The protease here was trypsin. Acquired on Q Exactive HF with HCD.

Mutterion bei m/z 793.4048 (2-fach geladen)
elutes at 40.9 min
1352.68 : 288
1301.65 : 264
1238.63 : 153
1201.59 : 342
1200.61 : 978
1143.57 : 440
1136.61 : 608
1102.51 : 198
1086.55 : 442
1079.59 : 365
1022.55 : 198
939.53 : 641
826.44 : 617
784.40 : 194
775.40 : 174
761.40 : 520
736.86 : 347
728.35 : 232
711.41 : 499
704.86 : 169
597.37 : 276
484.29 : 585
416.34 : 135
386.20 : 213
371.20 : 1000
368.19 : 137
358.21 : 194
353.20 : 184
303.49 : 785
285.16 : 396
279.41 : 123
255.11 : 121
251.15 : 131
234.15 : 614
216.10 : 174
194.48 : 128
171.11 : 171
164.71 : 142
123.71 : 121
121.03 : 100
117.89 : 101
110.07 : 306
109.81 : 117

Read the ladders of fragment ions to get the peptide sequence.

Precursor record: m/z 793.4048 | charge 2+ | neutral mass 1584.795 Da.

The y-ion series, read from the C-terminus, with a start of 19.018 (water plus a proton):
y2 234.15: +215.13 = possibly K + S
y3 371.20: +137.05 = H
y4 484.29: +113.09 = L/I
y5 597.37: +113.08 = L/I
y6 711.41: +114.04 = N
y7 826.44: +115.03 = D
y8 939.53: +113.09 = L/I
y9 1086.55: +147.02 = M(+15.99)
y10 1143.57: +57.02 = G
y11 1200.61: +57.04 = G
y12 1301.65: +101.04 = T
End of the y ladder to MH+: 284.15 = possibly Q + R

b ladder as read from the N-terminus, with a proton (1.007) as the base:
b2 171.11: +170.10 = possibly A + V, or G + L/I
b3 285.16: +114.05 = N
b4 386.20: +101.04 = T
b? 1102.51: +716.31 = a gap of unknown composition

Reading, N- to C-terminus: [gap 170.10]NTGGM[Oxidation]LDNLLH[gap 215.13] (unresolved stretches are given as masses). Any L could be I.

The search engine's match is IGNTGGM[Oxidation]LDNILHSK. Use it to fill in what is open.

170.10 = IG (calculated 170.106)
215.13 = SK (calculated 215.127)
The peptide's calculated mass is 1584.793 Da.

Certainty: 0.99
Ions assigned:
m/z 234.15: y2
m/z 371.20: y3
m/z 484.29: y4
m/z 597.37: y5
m/z 711.41: y6
m/z 826.44: y7
m/z 939.53: y8
m/z 1086.55: y9
m/z 1143.57: y10
m/z 1200.61: y11
m/z 1301.65: y12
m/z 736.86: y14++
m/z 171.11: b2
m/z 285.16: b3
m/z 386.20: b4
m/z 1102.51: b11
m/z 1352.68: b13
m/z 353.20: y3-H2O
m/z 1079.59: y10-CH4SO
m/z 728.35: y14-NH3++
m/z 368.19: b4-H2O
m/z 358.21: a4
m/z 761.40: parent-CH4SO++
m/z 784.40: parent-H2O++
m/z 216.10: int(NT)
m/z 251.15: int(LH)
m/z 110.07: immonium H